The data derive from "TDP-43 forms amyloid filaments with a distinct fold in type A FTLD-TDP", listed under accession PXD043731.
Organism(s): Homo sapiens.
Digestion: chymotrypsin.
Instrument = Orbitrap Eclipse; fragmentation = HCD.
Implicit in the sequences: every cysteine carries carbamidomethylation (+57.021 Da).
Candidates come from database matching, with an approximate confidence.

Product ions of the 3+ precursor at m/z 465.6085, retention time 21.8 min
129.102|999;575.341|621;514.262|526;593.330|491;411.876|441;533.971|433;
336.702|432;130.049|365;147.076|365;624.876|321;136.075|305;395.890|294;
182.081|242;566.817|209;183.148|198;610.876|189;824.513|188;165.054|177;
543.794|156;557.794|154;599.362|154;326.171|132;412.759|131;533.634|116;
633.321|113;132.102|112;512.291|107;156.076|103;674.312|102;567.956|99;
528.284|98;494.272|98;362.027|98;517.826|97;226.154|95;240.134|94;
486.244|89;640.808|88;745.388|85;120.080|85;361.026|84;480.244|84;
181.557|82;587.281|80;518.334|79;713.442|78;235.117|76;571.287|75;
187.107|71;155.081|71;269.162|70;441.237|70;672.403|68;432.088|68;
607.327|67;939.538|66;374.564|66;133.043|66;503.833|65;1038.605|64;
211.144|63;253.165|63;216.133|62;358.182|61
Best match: SGGRLKPKPIDVQ (99%)
Modifications: none; Molecular formula: C61H107N19O18; Precursor mass error: -0.3 ppm; Matched intensity: 22%; Bonds covered: 6 of 12; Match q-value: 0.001; Species: Homo sapiens; Measured neutral mass: 1393.804 Da; Specificity: one end was not made by the enzyme; Order not shown by the fragments: S1-R4, L5-K6, P7-K8, P9-I10
Assigned peaks:
b11++ 575.341
y1-NH3 130.049
y1 147.076
b12++ 624.876
b8 824.513
b6 599.362
int(PID) 326.171
b8++ 412.759
b10++ 517.826
b4 358.182